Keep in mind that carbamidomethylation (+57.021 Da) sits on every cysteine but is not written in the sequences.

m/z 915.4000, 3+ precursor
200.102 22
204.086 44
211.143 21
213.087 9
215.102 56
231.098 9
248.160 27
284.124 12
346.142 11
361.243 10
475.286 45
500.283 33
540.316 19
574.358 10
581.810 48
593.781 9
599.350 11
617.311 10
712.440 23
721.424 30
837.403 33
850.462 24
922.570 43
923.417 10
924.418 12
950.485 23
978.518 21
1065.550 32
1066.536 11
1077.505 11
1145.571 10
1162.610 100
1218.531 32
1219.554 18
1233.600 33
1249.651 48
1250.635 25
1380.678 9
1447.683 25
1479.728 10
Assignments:
248.160	y2 +TK
361.243	y3 +I
475.286	y4 +N
574.358	y5 +V
721.424	y6 +F
850.462	y7 +E
978.518	y8 +Q
1065.550	y9 +S
1162.610	y10 +P
581.810	y10^2
1249.651	y11 +S
1479.728	y13 +TE
215.102	b2 +DV
346.142	b3 +M
1145.571	y10-17
213.087	internal ET-18
231.098	internal ET
ID: DVMSDETNNEETESPSQEFVNITK as its M+1 isotope
ID confidence: moderate, 70%
Competing matches: DVMSDETN[+0.9840]NEETESPSQEFVNITK (very low, 10%); DVMSDETNN[+0.9840]EETESPSQEFVNITK (very low, 10%)
Protein match: Microtubule-associated protein 1B (MAP1B, P46821); Organism: Homo sapiens; Measured neutral mass: 2743.178 Da (M+1 peak)

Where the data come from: The sample was prepared from Homo sapiens. Sample conditions: material: saphenous vein tissue; clinical group: normal saphenous vein; extract: 4 M guanidine hydrochloride extract. The sample was digested using trypsin. The fragmentation method was HCD.